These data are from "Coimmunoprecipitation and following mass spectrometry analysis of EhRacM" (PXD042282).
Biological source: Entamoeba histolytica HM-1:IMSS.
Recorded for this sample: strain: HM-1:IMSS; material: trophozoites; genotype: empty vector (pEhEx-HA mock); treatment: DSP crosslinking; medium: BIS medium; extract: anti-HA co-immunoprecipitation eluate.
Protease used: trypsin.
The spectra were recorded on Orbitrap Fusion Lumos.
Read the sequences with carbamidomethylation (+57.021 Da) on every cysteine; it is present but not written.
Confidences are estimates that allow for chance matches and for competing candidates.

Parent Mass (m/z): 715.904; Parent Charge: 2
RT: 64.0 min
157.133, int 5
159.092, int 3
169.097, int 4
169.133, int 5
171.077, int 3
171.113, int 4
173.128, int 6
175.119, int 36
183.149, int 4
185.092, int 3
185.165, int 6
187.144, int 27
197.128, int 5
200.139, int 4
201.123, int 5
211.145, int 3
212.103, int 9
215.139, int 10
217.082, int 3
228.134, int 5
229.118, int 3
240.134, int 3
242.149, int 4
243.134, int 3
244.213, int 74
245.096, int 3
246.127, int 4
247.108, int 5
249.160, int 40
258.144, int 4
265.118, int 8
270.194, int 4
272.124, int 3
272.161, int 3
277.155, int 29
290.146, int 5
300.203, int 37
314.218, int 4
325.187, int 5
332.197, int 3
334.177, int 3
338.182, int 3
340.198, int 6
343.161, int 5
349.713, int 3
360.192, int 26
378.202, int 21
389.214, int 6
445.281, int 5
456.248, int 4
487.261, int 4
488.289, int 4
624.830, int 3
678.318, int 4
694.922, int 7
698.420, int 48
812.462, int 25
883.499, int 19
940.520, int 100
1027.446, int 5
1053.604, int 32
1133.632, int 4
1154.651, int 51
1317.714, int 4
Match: IYTIGANPIVVDR (high)
Modifications: none | Matched intensity: 68% | Bond coverage: 10 of 12 | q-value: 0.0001 | Taxon: Entamoeba histolytica | Order not fixed by the main ion series: P8-V10
Labelled peaks:
  175.119 y(1)
  290.146 y(2)
  389.214 y(3)
  698.420 y(6)
  349.713 y(6)++
  812.462 y(7)
  883.499 y(8)
  940.520 y(9)
  1053.604 y(10)
  1154.651 y(11)
  1317.714 y(12)
  277.155 b(2)
  378.202 b(3)
  360.192 b(3)-H2O
  249.160 a(2)
  171.113 int IG
  183.149 int PI-CO
  187.144 int TI-CO
  197.128 int TI-H2O
  211.145 int PI
  212.103 int NP
  215.139 int TI
  242.149 int IGA
  247.108 int YT-H2O
  265.118 int YT
  272.161 int TIG
  325.187 int NPI